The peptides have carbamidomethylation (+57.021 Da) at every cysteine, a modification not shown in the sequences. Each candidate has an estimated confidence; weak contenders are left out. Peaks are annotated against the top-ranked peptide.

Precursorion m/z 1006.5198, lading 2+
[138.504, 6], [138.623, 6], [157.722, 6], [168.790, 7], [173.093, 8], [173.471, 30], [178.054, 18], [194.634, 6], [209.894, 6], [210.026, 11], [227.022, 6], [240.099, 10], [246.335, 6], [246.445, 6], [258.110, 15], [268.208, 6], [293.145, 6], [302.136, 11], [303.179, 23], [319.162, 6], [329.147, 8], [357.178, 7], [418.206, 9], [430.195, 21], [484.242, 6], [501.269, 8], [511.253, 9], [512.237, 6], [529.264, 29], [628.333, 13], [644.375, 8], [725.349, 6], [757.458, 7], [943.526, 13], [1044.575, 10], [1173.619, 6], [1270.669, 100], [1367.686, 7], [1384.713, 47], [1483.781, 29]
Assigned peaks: b2 = 173.09, int. EQ-H2O = 240.10, int. EQ = 258.11, b3 = 302.14, y3 = 303.18, int. AEQ = 329.15, int. EQV = 357.18, y4 = 418.21, b4 = 430.20, a5 = 501.27, b5-H2O = 511.25, b5-NH3 = 512.24, b5 = 529.26, b6 = 628.33, y6 = 644.38, b7-NH3 = 725.35, y7 = 757.46, y9 = 943.53, y10 = 1044.58, y11 = 1173.62, y12 = 1270.67, y13-NH3 = 1367.69, y13 = 1384.71, y14 = 1483.78
Call: TAEQVVNPETGEILLDAGR
Conf.: almost certain, 99%
Modified residues: none
Formula: C85H142N24O32
Calculated mass: 2011.0222 Da
Precursor mass error: +1.4 ppm
Explained intensity: 75%
Bonds covered: 13 of 18
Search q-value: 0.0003
Species: Kuenenia stuttgartiensis
Observed mass: 2011.025 Da

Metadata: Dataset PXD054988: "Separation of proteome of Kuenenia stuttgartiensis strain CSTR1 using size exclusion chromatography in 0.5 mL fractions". Sample source (organism): Candidatus Kuenenia stuttgartensis. Proteolytic enzyme: trypsin. Instrument: Orbitrap Fusion, HCD.